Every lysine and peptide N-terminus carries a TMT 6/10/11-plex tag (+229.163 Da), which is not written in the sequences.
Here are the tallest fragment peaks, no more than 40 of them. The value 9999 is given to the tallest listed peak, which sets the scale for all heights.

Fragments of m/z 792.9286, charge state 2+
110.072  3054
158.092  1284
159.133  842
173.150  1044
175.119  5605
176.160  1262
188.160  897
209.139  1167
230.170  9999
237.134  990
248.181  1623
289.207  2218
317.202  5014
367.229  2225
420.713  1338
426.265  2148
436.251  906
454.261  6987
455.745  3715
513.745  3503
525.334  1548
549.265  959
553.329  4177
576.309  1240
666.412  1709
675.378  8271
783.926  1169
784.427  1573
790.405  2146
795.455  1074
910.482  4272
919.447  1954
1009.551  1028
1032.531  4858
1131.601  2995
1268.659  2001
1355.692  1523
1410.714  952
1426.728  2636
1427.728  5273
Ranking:
  SHVLEDVSQSVR [near certain]
Modified residues: only the fixed ones; Calculated mass: 1583.8470 Da; Precursor mass error: -2.8 ppm; Matched intensity: 78%; Cleavages seen: 8 of 11; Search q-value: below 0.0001; Protein match: Synemin (SYNM, A0A9L0S1K2); Observed mass: 1583.843 Da; Residues whose order the peaks leave open: S8-V11
Annotated peaks: 110.072 [imm(H)] | 158.092 [y1-NH3] | 175.119 [y1] | 209.139 [internal-HV-CO] | 230.170 [tag ion] | 237.134 [internal-HV] | 289.207 [a1] | 317.202 [b1] | 426.265 [a2] | 436.251 [b2-H2O] | 454.261 [b2] | 455.745 [b6^2+] | 525.334 [a3] | 553.329 [b3] | 576.309 [y5] | 666.412 [b4] | 675.378 [y6] | 783.926 [precursor-H2O^2+] | 784.427 [precursor-H2O^2+ isotope] | 790.405 [y7] | 795.455 [b5] | 910.482 [b6] | 919.447 [y8] | 1009.551 [b7] | 1032.531 [y9] | 1131.601 [y10] | 1268.659 [y11]

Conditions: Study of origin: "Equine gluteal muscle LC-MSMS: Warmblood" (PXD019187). The sample analysed here came from Equus caballus. Conditions of this sample: strain: Warmblood; material: gluteus medius muscle; mixed groups: myofibrillar myopathy and control horses in one TMT10 set; extract: RIPA buffer protein extract, tryptic peptides. For digestion, trypsin was used. Tandem mass spectra were obtained on Q Exactive HF.